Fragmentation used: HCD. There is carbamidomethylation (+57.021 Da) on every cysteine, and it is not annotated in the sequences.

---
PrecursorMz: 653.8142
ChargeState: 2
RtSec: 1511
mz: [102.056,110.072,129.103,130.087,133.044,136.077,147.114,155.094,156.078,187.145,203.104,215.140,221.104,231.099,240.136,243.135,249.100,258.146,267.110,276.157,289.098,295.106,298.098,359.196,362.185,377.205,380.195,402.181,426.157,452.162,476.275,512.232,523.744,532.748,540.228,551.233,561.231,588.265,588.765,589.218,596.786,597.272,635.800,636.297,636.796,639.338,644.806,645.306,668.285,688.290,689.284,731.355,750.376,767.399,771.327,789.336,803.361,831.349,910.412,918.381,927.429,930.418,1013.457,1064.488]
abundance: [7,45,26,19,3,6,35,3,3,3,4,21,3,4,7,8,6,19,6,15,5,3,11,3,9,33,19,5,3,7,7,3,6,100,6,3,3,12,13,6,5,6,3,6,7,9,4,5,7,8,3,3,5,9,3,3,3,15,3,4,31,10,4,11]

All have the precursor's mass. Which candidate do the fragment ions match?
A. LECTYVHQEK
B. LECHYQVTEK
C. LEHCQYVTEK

Answer: C
Totals of matched b and y ions: 6 for A, 12 for B and 16 for C.

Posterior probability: 99%
Ions assigned: 532.748 [y8^2], 110.072 [immonium H], 147.114 [y1], 377.205 [y3], 927.429 [y7], 129.103 [y1-H2O], 215.140 [a2], 258.146 [y2-H2O], 380.195 [b3], 130.087 [y1-NH3], 276.157 [y2], 831.349 [b6], 588.765 [y9-H2O^2 M+1], 588.265 [y9-H2O^2], 1064.488 [y8], 298.098 [internal HC], 930.418 [b7], 767.399 [y6], 639.338 [y5], 362.185 [b3-H2O], 243.135 [b2], 476.275 [y4], 452.162 [internal CQY], 668.285 [b5], 102.056 [immonium E], 267.110 [internal EH], 249.100 [internal EH-H2O], 589.218 [internal HCQY], 523.744 [y8-H2O^2], 540.228 [b4], 597.272 [y9^2], 136.077 [immonium Y], 289.098 [internal CQ], 750.376 [y6-NH3], 645.306 [precursor-H2O^2 M+1], 1013.457 [b8-H2O], 644.806 [precursor-H2O^2], 231.099 [internal TE], 203.104 [internal TE-CO], 359.196 [y3-H2O], 512.232 [a4], 551.233 [internal CQYV], 426.157 [internal HCQ], 133.044 [immonium C(cam)]